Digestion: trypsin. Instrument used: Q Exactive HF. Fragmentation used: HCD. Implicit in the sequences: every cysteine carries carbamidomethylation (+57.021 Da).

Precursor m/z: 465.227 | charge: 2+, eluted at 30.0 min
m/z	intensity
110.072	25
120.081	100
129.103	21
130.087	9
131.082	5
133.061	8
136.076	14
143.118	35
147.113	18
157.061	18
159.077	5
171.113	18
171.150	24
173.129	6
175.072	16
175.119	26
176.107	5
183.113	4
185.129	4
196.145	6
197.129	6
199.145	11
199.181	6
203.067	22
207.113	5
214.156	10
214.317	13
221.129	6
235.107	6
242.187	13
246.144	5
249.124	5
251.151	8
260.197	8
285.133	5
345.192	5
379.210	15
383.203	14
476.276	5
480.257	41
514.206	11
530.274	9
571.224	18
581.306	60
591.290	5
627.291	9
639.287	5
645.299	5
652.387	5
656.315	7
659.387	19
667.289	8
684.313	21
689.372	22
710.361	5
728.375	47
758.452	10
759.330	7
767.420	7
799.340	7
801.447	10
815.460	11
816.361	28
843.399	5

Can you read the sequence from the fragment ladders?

The neutral mass calculated from the precursor m/z 465.227 and charge 2+ is 928.439 Da.

y ions, from the C-terminus, starting at water plus a proton (19.018):
y1 133.061: +114.043 = N
y2 246.144: +113.083 = L/I
y3 383.203: +137.059 = H
y4 530.274: +147.071 = F
y5 645.299: +115.025 = D
y6 759.330: +114.031 = N
y7 816.361: +57.031 = G
Last y ion to whole peptide (MH+): 113.09 = L/I

b series | from N-terminus | start H+ (1.007):
b2 171.113: +170.106 = perhaps A + V, or G + L/I (order unknown)
b? 684.313: +513.200 = a stretch that the mass alone does not identify
(MH+ - H2O) less the final b ion: 227.12 = perhaps A + R, or L/I + N, or Q + V (order unknown)

The peptide in the match is LGNDFHIN, at 928.440 Da by calculation. The mass differences alone cannot distinguish L from I.

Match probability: 99%
Fragment annotation:
* 133.061 = y1
* 246.144 = y2
* 383.203 = y3
* 530.274 = y4
* 645.299 = y5
* 759.330 = y6
* 816.361 = y7
* 171.113 = b2
* 684.313 = b6
* 627.291 = y5-18
* 799.340 = y7-17
* 667.289 = b6-17
* 143.118 = a2
* 656.315 = a6
* 514.206 = internal-NDFH
* 110.072 = imm(H)
* 120.081 = imm(F)